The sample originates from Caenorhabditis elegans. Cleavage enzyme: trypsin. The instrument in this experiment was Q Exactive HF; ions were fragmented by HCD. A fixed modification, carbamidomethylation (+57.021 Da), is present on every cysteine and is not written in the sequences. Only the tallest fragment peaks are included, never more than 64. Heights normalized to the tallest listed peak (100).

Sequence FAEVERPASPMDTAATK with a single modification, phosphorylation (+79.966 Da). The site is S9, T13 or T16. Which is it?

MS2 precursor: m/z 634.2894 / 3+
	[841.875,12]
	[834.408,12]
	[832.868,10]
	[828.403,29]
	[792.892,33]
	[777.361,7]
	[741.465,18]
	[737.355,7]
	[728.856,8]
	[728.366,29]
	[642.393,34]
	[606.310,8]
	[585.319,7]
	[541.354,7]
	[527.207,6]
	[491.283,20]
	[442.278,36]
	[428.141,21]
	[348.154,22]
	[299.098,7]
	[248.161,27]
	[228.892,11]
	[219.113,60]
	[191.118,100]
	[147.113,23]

S9, not T13, is consistent with y5 at 491.283, y6 at 606.310 and y8 at 834.408. A fit to y2 at 248.161, y5 at 491.283 and y8 at 834.408 is obtained with S9 and not with T16. Site = S9; peptide = FAEVERPAS(ph)PMDTAATK.

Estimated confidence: very high
Matched peaks: 147.113 = y1, 191.118 = a2, 219.113 = b2, 248.161 = y2, 348.154 = b3, 491.283 = y5, 606.310 = y6, 728.366 = y14-H3PO4^2+, 737.355 = y7, 777.361 = y14^2+, 792.892 = y15-H3PO4^2+, 828.403 = y16-H3PO4^2+, 832.868 = y15-H2O^2+, 834.408 = y8, 841.875 = y15^2+